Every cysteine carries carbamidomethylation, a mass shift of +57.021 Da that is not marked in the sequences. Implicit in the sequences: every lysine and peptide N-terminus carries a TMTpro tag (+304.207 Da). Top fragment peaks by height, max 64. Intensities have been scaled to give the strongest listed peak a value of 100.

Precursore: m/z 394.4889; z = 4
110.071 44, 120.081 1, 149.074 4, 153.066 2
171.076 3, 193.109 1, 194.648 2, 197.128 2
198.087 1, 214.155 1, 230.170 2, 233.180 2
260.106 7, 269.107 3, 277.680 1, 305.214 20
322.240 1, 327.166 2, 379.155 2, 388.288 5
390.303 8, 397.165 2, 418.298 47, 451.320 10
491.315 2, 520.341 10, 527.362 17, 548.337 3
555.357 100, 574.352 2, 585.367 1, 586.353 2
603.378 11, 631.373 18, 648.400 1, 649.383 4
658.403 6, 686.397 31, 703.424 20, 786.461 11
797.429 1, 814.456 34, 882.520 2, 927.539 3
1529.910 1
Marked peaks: 110.071 -> H immonium | 198.087 -> QS(-h2o) internal | 260.106 -> MQ internal | 269.107 -> HM internal | 305.214 -> intact tag | 390.303 -> a1 | 397.165 -> HMQ internal | 418.298 -> b1 | 451.320 -> y1 | 520.341 -> y2 | 527.362 -> a2 | 555.357 -> b2 | 631.373 -> y3-NH3 | 648.400 -> y3 | 658.403 -> a3 | 686.397 -> b3 | 786.461 -> a4 | 797.429 -> b4-NH3 | 814.456 -> b4 | 927.539 -> b5
Peptide call: LHMQLQS(-h2o)K
Posterior probability: 90%
Modifications: dehydration on S7 | Cleavages seen: 7 of 7 | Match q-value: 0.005 | Stretches of unproven order: none

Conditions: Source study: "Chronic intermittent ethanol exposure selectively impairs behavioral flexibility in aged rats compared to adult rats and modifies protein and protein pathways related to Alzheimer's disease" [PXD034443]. The analysed material came from Rattus norvegicus. The sample: material: hippocampus; time: aged (70 weeks old at start); tmt mix: ethanol gavage and water gavage rats; fraction: 5. The digest was prepared with trypsin. Analysis was carried out on Q Exactive HF.